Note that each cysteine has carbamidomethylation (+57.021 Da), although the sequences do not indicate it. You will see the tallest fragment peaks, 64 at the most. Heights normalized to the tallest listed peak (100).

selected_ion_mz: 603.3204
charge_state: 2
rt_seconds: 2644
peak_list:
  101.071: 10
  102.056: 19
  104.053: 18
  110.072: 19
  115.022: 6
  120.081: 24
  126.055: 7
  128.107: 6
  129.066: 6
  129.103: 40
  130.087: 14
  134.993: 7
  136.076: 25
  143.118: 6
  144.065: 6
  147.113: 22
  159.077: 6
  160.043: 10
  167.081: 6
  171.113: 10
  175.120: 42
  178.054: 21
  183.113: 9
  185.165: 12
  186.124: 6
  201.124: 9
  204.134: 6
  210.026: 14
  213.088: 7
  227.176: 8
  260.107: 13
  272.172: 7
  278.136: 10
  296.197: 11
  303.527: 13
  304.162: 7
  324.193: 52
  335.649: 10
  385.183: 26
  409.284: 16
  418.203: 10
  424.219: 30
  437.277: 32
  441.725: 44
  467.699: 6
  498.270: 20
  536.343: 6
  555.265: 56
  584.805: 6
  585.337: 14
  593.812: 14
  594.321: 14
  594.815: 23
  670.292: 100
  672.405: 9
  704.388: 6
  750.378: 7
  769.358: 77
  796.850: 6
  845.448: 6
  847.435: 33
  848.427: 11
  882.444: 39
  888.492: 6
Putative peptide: [-17.0265]-QVILVDHNER - 0.99
Mods: cyclisation to pyroglutamate on the N-terminus
Mass error: +5.1 ppm
Matched intensity: 54%
Bonds covered: 8 of 9
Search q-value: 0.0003
Protein: Probable manganese-dependent inorganic pyrophosphatase (ppaC, A0ABT6TGX4)
Residues the ladder does not order: Q1-V2
Ion assignments: 670.29 y_5; 769.36 y_6; 555.27 y_4; 324.19 b_3; 441.73 y_7^2; 175.12 y_1; 882.44 y_7; 437.28 b_4; 385.18 y_6^2; 498.27 y_8^2; 110.07 immonium H; 102.06 immonium E; 409.28 a_4; 296.20 a_3; 418.20 y_3; 101.07 immonium Q; 335.65 y_5^2; 183.11 a_2; 227.18 int. IL; 304.16 y_2; 536.34 b_5

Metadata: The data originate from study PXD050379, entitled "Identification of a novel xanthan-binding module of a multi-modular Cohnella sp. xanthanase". Species sampled: Cohnella sp. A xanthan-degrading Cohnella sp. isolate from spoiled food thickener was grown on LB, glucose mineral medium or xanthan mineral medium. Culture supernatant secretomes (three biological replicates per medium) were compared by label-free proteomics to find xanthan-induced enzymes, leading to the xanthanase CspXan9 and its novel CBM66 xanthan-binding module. Conditions of this sample: strain: 56 VKM B-36720; genome: JAZDQE000000000; material: culture supernatant (secretome); extract: in-gel tryptic digest. Proteins were digested with trypsin. Acquired on Q Exactive HF with HCD.